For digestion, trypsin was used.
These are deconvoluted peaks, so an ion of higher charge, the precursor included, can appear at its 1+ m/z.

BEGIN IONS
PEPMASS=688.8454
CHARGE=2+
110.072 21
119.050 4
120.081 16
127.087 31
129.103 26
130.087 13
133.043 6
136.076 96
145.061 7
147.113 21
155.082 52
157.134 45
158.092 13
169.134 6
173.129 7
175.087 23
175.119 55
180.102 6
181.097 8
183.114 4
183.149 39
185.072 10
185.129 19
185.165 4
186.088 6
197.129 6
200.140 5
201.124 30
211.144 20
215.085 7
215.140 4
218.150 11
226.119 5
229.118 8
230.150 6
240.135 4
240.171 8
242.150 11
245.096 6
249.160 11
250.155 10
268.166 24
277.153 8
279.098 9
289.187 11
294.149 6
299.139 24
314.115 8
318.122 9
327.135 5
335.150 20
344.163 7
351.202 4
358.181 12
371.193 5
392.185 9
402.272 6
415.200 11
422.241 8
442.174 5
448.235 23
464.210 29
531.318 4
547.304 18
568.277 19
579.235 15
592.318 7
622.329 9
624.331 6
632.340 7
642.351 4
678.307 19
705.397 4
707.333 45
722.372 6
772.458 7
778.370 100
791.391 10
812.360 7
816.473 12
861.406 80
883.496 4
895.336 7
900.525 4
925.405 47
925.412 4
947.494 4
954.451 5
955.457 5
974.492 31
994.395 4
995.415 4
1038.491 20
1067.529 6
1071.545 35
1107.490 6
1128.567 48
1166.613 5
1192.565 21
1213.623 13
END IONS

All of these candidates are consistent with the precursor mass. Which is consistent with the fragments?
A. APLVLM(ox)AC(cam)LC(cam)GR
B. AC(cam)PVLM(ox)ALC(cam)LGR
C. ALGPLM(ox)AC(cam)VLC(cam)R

C, peptide ALGPLM(ox)AC(cam)VLC(cam)R. Number of matched b and y ions: 1 for A, 1 for B and 12 for C.

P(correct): 0.99
Peak labels:
  133.043 imm C(cam)
  157.134 a2
  158.092 y1-NH3
  175.119 y1
  185.129 b2
  242.150 b3
  268.166 int(LGP)
  318.122 y2-NH3
  335.150 y2
  358.181 int(PLM(ox))
  415.200 int(GPLM(ox))
  448.235 y3
  547.304 y4
  568.277 y9++
  707.333 y5
  778.370 y6
  861.406 y7-CH4SO
  925.405 y7
  974.492 y8-CH4SO
  1038.491 y8
  1071.545 y9-CH4SO
  1128.567 y10-CH4SO
  1192.565 y10